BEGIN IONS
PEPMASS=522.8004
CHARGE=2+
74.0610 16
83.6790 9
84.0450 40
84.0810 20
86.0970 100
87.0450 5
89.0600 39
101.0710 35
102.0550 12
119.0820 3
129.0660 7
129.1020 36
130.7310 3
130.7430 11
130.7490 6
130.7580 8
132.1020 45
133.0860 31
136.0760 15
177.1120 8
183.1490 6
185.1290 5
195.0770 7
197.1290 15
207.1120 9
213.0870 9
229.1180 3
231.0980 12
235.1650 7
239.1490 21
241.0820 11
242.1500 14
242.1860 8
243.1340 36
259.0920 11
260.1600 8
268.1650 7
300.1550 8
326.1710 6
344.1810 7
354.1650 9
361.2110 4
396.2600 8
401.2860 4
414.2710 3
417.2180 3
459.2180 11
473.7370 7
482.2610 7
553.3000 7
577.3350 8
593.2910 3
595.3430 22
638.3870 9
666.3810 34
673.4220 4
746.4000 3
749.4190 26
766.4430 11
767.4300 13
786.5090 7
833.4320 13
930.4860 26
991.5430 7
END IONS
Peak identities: immonium T at 74.06; immonium E-H2O at 84.05; immonium K-NH3 at 84.08; immonium L/I at 86.10; immonium Q at 101.07; a1 at 102.06; y1 at 132.10; a2 at 231.10; b2-H2O at 241.08; y2-H2O at 242.15; y2-NH3 at 243.13; b2 at 259.09; y2 at 260.16; a3 at 344.18; b3-H2O at 354.17; y3 at 361.21; internal-KLAT at 414.27; b4-H2O at 482.26; b5-H2O at 595.34; b6-H2O at 666.38; y6 at 673.42; b7-H2O at 767.43; y7 at 786.51
Suggested sequence: EELKLATQL [near certain]
PTMs: none | Elemental formula: C46H81N11O16 | Mass error: -0.0 ppm | Intensity explained: 52% | Bond coverage: 5 of 8 | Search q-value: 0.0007 | Protein: Large ribosomal subunit protein eL13 (RPL13, P26373) | Position in protein: 142-150 | Species: Homo sapiens | Order not shown by the fragments: K4-A6

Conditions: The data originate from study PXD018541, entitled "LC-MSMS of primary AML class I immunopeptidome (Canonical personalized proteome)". The sample was taken from Homo sapiens. Sample conditions: material: leukemic blasts; clinical group: acute myeloid leukemia; extract: MHC class I peptides. Undigested sample; no protease applied. For these measurements the instrument was Q Exactive HF.